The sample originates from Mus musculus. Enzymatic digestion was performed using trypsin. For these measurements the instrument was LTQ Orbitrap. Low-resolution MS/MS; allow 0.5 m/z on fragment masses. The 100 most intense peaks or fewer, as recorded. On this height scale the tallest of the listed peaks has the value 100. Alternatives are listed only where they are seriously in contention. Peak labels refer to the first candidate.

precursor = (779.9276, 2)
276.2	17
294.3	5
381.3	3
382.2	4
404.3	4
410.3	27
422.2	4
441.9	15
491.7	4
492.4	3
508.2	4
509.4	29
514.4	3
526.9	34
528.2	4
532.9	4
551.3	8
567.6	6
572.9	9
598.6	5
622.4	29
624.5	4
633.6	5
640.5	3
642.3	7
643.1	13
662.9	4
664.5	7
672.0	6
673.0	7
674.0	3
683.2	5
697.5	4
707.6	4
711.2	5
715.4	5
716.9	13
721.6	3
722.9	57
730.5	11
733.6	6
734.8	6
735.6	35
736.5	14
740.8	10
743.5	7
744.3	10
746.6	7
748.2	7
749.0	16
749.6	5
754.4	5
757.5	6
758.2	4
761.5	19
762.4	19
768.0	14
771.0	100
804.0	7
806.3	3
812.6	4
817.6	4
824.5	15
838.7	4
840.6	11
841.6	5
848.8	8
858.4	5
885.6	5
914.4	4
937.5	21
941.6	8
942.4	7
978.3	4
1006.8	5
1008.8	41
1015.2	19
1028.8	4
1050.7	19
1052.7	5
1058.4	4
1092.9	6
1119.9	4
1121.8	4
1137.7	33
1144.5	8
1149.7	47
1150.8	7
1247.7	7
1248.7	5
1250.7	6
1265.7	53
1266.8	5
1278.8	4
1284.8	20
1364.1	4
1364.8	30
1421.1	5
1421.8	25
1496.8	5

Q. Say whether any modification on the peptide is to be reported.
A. Yes. Present: carbamidomethylation on C6 and a heavy SILAC label on R13.

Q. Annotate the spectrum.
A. 771.0 -> prec-H2O²⁺ | 1265.7 -> y10 | 1149.7 -> b10 | 1008.8 -> y8 | 735.6 -> y6 | 1137.7 -> y9 | 1364.8 -> y11 | 622.4 -> y5 | 509.4 -> y4 | 410.3 -> y3 | 1421.8 -> y12 | 937.5 -> b8 | 1050.7 -> b9 | 276.2 -> b3-H2O | 824.5 -> b7 | 736.5 -> y6 isotope | 848.8 -> y7 | 551.3 -> b5 | 1150.8 -> b10 isotope | 1247.7 -> y10-H2O | 1250.7 -> b11 | 294.3 -> b3 | 1266.8 -> y10 isotope | 422.2 -> b4 | 404.3 -> b4-H2O | 492.4 -> y4-NH3

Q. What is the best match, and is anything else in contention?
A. HGVQEC(cam)ILLVTQR(+6)
Certainty: 99%

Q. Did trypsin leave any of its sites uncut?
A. Zero missed sites.

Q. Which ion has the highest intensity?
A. At m/z 771.0 the ion is prec-H2O²⁺, which denotes the whole peptide after loss of water.

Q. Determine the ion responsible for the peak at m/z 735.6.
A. The ion at m/z 735.6 is y6, corresponding to the last 6 residues (LLVTQR), charge 1+.

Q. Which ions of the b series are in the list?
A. b3, b4, b5, b7, b8, b9, b10 and b11.